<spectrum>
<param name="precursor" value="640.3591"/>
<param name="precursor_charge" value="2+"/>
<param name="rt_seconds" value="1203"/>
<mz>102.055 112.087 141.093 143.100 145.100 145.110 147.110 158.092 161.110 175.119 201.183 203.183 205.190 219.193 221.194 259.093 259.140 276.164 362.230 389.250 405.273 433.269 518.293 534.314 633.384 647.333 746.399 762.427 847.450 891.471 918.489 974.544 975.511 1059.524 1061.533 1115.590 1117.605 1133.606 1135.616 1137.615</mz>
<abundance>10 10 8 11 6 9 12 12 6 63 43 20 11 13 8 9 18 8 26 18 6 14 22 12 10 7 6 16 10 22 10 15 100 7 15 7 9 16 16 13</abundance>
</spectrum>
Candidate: [+304.2054]-GATVEEITR (0.99)
Modifications: an iTRAQ 8-plex tag on the N-terminus
Formula: C47[13C]7H94N15[15N]O19
Precursor error: -3.9 ppm
Intensity explained: 47%
Backbone bonds with an ion: 8 of 8
Protein: Chitinase (MAE_26300, B0JIF4)
Protein's organism: Microcystis aeruginosa
Measured neutral mass: 1278.704 Da
Stretches of unproven order: none
Labelled peaks: y1 at 175.12; b1 at 362.23; b6 at 891.47; y4 at 518.29; y3 at 389.25; y2-NH3 at 259.14; b5 at 762.43; b2 at 433.27; b3 at 534.31; y1-NH3 at 158.09; b4 at 633.38; imm(R-NH3) at 112.09; imm(E) at 102.06; y7 at 847.45; y8 at 918.49; internal EE at 259.09; y2 at 276.16; y5 at 647.33; y6 at 746.40; a2 at 405.27

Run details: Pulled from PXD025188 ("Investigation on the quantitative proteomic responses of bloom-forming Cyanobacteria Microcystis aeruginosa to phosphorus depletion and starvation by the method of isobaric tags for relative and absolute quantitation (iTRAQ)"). Organism of origin: Microcystis aeruginosa. The sample: strain: FACHB-905; material: cells; medium: BG-11 with varied phosphorus; time: 7 days; mixed conditions: phosphorus 5.4 mg/L (2 replicates), 0.054 mg/L (3 replicates), 0 mg/L (3 replicates); fraction: SCX fraction 5. Digestion of the proteins employed trypsin. Instrument and fragmentation method: Q Exactive HF, HCD.